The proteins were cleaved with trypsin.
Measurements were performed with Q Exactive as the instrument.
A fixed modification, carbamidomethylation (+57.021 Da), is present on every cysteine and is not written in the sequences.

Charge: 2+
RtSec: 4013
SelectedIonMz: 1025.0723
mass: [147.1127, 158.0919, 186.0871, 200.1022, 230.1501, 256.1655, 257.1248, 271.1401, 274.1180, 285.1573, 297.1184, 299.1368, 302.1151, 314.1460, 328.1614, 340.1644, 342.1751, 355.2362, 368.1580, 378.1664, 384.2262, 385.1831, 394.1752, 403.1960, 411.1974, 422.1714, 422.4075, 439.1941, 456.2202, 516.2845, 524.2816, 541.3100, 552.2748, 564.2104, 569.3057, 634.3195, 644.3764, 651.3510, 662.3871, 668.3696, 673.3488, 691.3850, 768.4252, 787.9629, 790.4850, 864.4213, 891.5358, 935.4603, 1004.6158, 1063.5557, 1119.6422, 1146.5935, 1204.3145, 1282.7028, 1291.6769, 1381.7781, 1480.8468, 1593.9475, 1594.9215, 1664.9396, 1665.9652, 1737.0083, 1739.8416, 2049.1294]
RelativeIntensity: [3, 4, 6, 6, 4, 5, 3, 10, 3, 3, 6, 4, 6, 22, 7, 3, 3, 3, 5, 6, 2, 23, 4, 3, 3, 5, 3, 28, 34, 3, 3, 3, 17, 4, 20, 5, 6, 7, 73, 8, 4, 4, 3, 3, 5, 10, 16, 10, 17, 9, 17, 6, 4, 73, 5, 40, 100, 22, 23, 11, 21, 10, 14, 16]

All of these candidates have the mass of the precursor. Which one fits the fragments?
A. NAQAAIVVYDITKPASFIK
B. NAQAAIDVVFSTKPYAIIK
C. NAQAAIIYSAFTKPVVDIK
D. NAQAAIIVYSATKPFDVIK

Answer: A
Counting the matched b and y ions gives 16 for A, 10 for B, 9 for C and 9 for D.

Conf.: very strong
Ion assignments:
147.1127 → y1
158.0919 → a2
186.0871 → b2
200.1022 → int. AQ
230.1501 → int. TK
256.1655 → int. AAI
271.1401 → int. AQA
297.1184 → b3-NH3
314.1460 → b3
342.1751 → int. AQAA
355.2362 → int. AAIV
368.1580 → b4-NH3
378.1664 → int. VYD
384.2262 → int. QAAI
385.1831 → b4
403.1960 → int. PASF
439.1941 → b5-NH3
456.2202 → b5
516.2845 → int. PASFI
541.3100 → a6
552.2748 → b6-NH3
569.3057 → b6
644.3764 → y6-H2O
651.3510 → b7-NH3
662.3871 → y6
668.3696 → b7
691.3850 → y12 2+
790.4850 → y7
891.5358 → y8
1004.6158 → y9
1119.6422 → y10
1282.7028 → y11
1381.7781 → y12
1480.8468 → y13
2049.1294 → parent